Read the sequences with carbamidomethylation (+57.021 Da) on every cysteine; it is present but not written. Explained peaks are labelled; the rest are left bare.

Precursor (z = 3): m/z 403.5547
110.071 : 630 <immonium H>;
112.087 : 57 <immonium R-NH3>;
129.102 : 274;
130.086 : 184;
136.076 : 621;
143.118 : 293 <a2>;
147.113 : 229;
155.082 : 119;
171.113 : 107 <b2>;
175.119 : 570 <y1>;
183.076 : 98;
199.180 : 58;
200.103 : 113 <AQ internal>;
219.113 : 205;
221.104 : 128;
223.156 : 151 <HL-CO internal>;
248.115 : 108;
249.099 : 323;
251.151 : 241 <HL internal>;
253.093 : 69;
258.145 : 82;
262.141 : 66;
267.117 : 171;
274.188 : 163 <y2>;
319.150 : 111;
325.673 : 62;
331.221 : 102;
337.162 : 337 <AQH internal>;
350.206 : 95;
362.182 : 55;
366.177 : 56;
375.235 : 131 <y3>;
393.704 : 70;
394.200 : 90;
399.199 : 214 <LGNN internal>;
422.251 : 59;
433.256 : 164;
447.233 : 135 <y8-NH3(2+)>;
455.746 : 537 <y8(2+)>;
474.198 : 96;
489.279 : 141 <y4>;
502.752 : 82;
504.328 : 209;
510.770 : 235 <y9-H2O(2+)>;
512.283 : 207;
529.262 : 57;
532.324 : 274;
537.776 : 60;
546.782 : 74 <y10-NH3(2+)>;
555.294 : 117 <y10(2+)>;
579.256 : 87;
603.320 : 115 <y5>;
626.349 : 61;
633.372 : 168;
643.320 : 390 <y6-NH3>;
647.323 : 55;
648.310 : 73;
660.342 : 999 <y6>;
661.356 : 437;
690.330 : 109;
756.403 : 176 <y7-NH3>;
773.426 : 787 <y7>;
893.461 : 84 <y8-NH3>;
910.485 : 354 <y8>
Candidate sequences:
* VAQHLGNNTVR [very high]
Mods: none | Calculated mass: 1207.6422 Da | Precursor error: +0.1 ppm | Matched intensity: 56% | Backbone bonds with an ion: 10 of 10 | Observed mass: 1207.642 Da | Cleavage: one end was not made by the enzyme | Residues the ladder does not order: none

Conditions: The proteins were cleaved with trypsin. Instrument and fragmentation method: Orbitrap Exploris 480, HCD.